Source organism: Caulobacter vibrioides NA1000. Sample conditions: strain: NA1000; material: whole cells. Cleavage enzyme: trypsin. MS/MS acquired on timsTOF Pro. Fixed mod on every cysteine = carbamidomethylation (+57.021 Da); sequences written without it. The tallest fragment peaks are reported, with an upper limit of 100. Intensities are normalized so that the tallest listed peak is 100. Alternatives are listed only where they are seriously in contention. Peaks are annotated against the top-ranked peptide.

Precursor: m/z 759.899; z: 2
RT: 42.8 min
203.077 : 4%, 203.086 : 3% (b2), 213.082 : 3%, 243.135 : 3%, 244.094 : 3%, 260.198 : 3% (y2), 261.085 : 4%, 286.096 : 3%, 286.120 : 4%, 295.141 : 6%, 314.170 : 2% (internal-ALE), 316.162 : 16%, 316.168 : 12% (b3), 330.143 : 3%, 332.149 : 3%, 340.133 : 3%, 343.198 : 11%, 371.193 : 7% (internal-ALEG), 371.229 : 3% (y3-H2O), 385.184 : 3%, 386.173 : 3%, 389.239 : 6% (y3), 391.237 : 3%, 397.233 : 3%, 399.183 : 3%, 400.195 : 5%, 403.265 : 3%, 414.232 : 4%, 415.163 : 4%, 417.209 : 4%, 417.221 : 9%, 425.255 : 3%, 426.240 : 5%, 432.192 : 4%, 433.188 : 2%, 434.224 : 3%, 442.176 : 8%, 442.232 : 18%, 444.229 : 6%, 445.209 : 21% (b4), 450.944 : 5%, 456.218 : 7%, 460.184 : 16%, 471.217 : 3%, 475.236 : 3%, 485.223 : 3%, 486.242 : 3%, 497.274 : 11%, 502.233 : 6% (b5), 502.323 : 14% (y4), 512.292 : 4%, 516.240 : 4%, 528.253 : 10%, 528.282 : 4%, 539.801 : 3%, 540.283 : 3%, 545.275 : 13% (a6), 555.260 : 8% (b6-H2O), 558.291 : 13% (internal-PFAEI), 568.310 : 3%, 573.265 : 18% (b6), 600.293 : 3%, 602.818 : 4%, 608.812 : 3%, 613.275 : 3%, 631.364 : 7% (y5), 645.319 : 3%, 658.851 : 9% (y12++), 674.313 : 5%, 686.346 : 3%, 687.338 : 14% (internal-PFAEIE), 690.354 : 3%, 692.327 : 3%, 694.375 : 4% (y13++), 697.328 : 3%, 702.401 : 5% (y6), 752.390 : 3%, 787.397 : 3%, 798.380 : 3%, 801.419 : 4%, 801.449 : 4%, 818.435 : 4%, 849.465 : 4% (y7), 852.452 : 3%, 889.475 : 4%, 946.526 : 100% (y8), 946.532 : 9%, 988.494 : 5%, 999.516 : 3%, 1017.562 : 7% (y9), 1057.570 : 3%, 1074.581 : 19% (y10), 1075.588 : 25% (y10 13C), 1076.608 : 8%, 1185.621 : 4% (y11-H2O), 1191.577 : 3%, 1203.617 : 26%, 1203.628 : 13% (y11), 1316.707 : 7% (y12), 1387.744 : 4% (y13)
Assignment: MALEGAPFAEIELK 99%
Modifications: none; Monoisotopic mass: 1517.7800 Da; Bonds covered: 12 of 13; Precursor neutral mass: 1517.783 Da; Order not shown by the fragments: L13-K14